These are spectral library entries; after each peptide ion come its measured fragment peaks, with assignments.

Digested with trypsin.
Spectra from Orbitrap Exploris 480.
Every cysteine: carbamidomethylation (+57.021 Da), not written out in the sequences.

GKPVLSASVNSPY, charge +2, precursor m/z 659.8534
110.071 8
120.081 5
129.066 2
129.102 28
130.086 2
136.076 7 immonium Y
147.113 4
157.097 5 SP-CO internal
169.133 6 PV-CO internal
175.119 7
179.049 4
182.081 3 y(1)
183.113 3
185.092 6 SP internal
186.124 9 b(2)
197.128 8 PV internal
200.139 12
226.119 3
228.134 3
235.107 2
244.093 2
261.156 3
278.117 2
279.134 100 y(2)
283.143 2
310.213 7 PVL internal
311.139 4
317.176 2
337.186 2
365.219 2 b(4)-NH3
366.166 12 y(3)
382.177 6
382.243 2 b(4)
397.246 4 PVLS internal
413.230 5
442.227 4
450.272 3
462.198 3 y(4)-H2O
463.178 2 y(4)-NH3
468.283 5 PVLSA internal
478.303 3 b(5)-NH3
485.270 3
495.328 6 b(5)
513.265 8
537.303 3
546.251 3
555.315 5 PVLSAS internal
565.336 2 b(6)-NH3
582.359 3 b(6)
601.294 2
618.363 2
632.356 6
636.373 6 b(7)-NH3
641.368 2
653.325 2
653.402 5 b(7)
657.362 2
715.446 3
716.389 4
722.420 3 b(8)-H2O
727.901 2
740.430 6 b(8)
753.735 2
766.423 3
768.427 4
821.493 3 b(9)-H2O
828.530 2
829.956 2
837.446 4
839.502 7 b(9)
855.457 6
863.462 7
865.503 3
919.443 2
931.490 2
953.541 11 b(10)
994.552 3
1005.543 2
1012.585 2 a(11)
1022.563 9 b(11)-H2O
1040.573 22 b(11)
1075.078 2
1091.593 11
1115.584 4
1119.599 2
1131.635 2
1220.627 6
1286.683 2
1301.691 3
1319.711 6
1399.755 2
1514.794 4
1642.881 7
1659.910 16
1772.999 3
1775.906 2
1886.977 6
1888.992 2
2033.108 8
2131.119 3
ID confidence: 98%

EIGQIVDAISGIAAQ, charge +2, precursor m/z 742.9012
115.087 1
120.081 7
129.102 2
130.050 7 y(1)-NH3
136.076 3
141.102 2
143.118 2
147.076 19 y(1)
169.097 8
171.113 1
173.128 2
175.119 2
197.128 2
201.087 2 y(2)-NH3
201.123 2
207.113 2
215.139 5 a(2)
218.114 9 y(2)
226.118 1
229.118 1
235.108 4
240.171 1
242.150 1
243.134 5 b(2)
258.145 2
262.119 1
268.166 7
272.173 1
289.151 3 y(3)
299.172 3
304.161 2
325.187 2
331.165 2
339.203 5
342.202 2
348.192 2
371.167 3
371.239 1
399.271 2
400.220 2 a(4)
410.204 3 b(4)-H2O
410.277 3
428.218 2 b(4)
438.273 2
449.238 2
477.235 2
478.236 3
513.304 1 a(5)
523.288 3 b(5)-H2O
534.714 4
541.295 2 b(5)
590.732 2
595.729 1
605.734 1
622.358 2 b(6)-H2O
640.370 1 b(6)
641.355 1 y(7)-H2O
648.277 2
657.357 2
671.271 1
697.388 3
700.788 1
725.405 2
737.385 1 b(7)-H2O
808.421 2 b(8)-H2O
809.409 1 b(8)-NH3
821.443 1
826.430 5 b(8)
859.405 1
890.455 5
896.486 2
921.505 2 b(9)-H2O
939.512 2 b(9)
952.480 1
986.516 2
1001.426 1
1004.533 4
1029.531 15
1046.556 51
1048.416 2
1050.407 2
1065.559 3 b(11)-H2O
1066.426 4
1083.572 3 b(11)
1145.619 5
1164.432 2
1208.458 2
1216.658 1
1293.551 2
1296.690 2
1313.713 33
1483.816 100
ID confidence: 99%